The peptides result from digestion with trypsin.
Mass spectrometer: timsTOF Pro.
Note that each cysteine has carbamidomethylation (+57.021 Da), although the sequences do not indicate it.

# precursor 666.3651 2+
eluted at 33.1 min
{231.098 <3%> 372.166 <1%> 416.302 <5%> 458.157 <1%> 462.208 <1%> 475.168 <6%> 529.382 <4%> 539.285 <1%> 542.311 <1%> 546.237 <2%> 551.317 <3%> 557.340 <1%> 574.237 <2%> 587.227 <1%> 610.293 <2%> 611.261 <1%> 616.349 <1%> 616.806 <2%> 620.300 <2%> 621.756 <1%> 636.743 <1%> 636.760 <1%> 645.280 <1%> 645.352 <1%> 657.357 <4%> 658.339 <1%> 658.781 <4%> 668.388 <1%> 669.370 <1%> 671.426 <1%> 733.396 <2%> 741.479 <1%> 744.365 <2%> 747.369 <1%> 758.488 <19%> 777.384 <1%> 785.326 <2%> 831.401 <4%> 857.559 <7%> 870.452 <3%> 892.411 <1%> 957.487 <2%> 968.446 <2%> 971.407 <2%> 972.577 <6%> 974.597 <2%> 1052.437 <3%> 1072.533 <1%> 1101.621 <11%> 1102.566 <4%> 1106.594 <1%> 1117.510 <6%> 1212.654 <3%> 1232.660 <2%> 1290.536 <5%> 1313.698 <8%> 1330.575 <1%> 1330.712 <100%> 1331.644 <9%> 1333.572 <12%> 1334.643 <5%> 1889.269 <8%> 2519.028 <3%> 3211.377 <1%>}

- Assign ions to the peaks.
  {"y6": 758.49, "y9": 1101.62, "y7": 857.56, "b4": 475.17, "y8": 972.58, "y3": 416.30, "p-H2O++": 657.36, "y4": 529.38, "y9++": 551.32, "b2": 231.10, "y10-H2O": 1212.65, "b7-H2O": 785.33, "b5": 574.24, "y9-H2O++": 542.31}

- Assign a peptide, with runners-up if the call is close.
  TEEDVQTILKR [99%]

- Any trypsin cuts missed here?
  1, on the C-terminal side of K10.

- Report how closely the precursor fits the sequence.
  That is an error of +4.8 ppm, since the calculated m/z is 666.3619.

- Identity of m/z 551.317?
  m/z 551.317 is assigned as y9++, that is, the last 9 residues (EDVQTILKR), charge 2+.